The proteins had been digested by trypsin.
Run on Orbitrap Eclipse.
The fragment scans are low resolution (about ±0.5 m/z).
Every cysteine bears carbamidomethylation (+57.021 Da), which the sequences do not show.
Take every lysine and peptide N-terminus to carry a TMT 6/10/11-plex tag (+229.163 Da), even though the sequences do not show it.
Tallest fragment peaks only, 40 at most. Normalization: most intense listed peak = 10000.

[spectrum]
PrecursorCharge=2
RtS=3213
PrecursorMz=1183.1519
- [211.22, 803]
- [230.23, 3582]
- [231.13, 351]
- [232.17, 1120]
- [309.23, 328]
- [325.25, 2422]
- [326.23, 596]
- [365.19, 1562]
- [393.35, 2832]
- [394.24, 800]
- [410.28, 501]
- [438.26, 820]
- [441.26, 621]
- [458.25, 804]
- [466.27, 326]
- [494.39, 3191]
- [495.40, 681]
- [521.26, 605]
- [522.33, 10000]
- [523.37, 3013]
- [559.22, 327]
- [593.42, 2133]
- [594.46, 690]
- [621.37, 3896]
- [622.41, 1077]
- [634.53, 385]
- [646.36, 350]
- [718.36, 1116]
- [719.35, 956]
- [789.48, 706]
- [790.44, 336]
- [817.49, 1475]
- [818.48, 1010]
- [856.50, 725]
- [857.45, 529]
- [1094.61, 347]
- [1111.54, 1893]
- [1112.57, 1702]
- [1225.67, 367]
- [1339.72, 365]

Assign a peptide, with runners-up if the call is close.
YEVPVPLNIPSAPLSTPEGR (0.99)

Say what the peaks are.
y2	232.17
a1	365.19
b1	393.35
b1 iso1	394.24
y4-NH3	441.26
y4	458.25
a2	494.39
b2	522.33
b2 iso1	523.37
y5	559.22
a3	593.42
b3	621.37
b3 iso1	622.41
y6	646.36
b4	718.36
a5	789.48
b5	817.49
b5 iso1	818.48
y8	856.50
y11-NH3	1094.61
y11	1111.54

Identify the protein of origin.
Sucrase-isomaltase, intestinal (Mgam, A0A571BF69), residues 1036 to 1055.

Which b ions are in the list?
b1, b2, b3, b4 and b5.

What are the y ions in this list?
y2, y4, y5, y6, y8 and y11.